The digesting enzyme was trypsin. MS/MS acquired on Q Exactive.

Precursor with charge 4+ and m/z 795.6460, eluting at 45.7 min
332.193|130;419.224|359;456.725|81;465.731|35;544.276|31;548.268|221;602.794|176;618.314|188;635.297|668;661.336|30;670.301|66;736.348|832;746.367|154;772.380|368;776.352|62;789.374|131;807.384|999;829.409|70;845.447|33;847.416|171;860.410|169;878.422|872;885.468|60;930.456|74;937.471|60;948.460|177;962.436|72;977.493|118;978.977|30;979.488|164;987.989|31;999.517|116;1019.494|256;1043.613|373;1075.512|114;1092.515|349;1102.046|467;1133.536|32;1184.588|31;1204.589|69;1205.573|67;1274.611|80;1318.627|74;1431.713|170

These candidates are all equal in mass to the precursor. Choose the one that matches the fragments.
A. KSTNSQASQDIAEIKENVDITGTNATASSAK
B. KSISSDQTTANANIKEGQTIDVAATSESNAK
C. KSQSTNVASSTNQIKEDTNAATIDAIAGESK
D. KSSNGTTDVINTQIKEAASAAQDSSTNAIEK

Answer: B
Compare the matched b and y ions: 0 for A, 22 for B, 2 for C and 1 for D.

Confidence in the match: firm
Assigned peaks: y3 = 332.193, y4 = 419.224, y5 = 548.268, y6 = 635.297, y7 = 736.348, y8 = 807.384, y9 = 878.422, y10 = 977.493, y11 = 1092.515, b6 = 618.314, b7 = 746.367, b8 = 847.416, b9 = 948.460, b10 = 1019.494, b11 = 1133.536, b12 = 1204.589, b12^2 = 602.794, b13 = 1318.627, b14 = 1431.713, b18^2 = 937.471, b19^2 = 987.989, b21^2 = 1102.046, y8-H2O = 789.374, y9-H2O = 860.410, b8-H2O = 829.409, b9-H2O = 930.456, b9-H2O^2 = 465.731, b19-H2O^2 = 978.977, b19-NH3^2 = 979.488